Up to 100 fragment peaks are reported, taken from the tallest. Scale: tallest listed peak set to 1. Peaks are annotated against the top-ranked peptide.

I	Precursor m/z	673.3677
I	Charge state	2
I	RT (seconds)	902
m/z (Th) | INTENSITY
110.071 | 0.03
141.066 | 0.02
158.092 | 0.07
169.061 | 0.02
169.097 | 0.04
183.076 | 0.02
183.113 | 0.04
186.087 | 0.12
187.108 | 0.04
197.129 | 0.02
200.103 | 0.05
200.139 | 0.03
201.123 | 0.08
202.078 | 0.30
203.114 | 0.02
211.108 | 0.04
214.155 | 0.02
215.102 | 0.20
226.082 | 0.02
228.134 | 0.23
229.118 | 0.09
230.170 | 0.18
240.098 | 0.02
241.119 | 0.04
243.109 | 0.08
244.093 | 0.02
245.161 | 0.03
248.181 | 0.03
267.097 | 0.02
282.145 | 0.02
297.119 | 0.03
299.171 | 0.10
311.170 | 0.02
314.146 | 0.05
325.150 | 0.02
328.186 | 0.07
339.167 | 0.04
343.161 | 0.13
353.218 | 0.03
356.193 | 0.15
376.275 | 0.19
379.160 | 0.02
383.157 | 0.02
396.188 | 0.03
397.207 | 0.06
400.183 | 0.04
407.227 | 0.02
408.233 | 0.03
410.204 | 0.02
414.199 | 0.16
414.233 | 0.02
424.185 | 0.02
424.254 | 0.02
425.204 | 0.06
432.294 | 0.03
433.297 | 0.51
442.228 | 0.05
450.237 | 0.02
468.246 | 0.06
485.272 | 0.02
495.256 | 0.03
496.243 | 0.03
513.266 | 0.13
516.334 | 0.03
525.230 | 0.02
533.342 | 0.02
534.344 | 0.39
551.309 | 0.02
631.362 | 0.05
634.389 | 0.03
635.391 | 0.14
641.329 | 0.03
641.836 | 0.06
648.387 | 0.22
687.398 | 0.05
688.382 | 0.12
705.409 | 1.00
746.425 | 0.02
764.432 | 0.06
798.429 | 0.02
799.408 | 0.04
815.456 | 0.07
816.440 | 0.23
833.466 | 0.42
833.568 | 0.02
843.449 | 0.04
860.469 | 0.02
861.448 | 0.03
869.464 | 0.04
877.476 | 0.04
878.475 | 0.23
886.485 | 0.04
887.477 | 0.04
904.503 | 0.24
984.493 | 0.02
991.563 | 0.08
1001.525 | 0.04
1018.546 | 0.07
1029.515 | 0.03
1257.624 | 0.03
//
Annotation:
705.41	y5
433.30	y2
833.47	y6
534.34	y3
904.50	y7
228.13	int. LN
816.44	y6-NH3
648.39	y4
215.10	b2
376.28	y1
230.17	cleaved tag
414.20	int. DLNA
343.16	int. DLN
513.27	b5
688.38	y5-NH3
186.09	int. NA
299.17	int. LNA
229.12	int. DL
201.12	int. DL-CO
158.09	int. NA-CO
1018.55	y8
815.46	y6-H2O
328.19	b3
425.20	b4-NH3
687.40	y5-H2O
314.15	int. NAQ
442.23	b4
631.36	y4-NH3
200.10	int. AQ
1001.53	y8-NH3
187.11	a2
887.48	y7-NH3
886.49	y7-H2O
200.14	int. LN-CO
516.33	y3-H2O
641.33	b6
495.26	b5-H2O
408.23	y6-H2O^2+
496.24	b5-NH3
485.27	a5
414.23	a4
Possible identities:
1. VDLNAQGNTGK(tmt), 99%
Precursor mass error: +0.6 ppm | Bond coverage: 9 of 10 | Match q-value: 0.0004 | Neutral mass: 1344.721 Da | Order taken from the database: V1-D2

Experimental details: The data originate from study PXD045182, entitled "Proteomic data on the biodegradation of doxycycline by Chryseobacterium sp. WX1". Origin (species): Chryseobacterium sp. P567. enzyme=trypsin. Fragmentation by HCD; spectra measured on Orbitrap Exploris 480.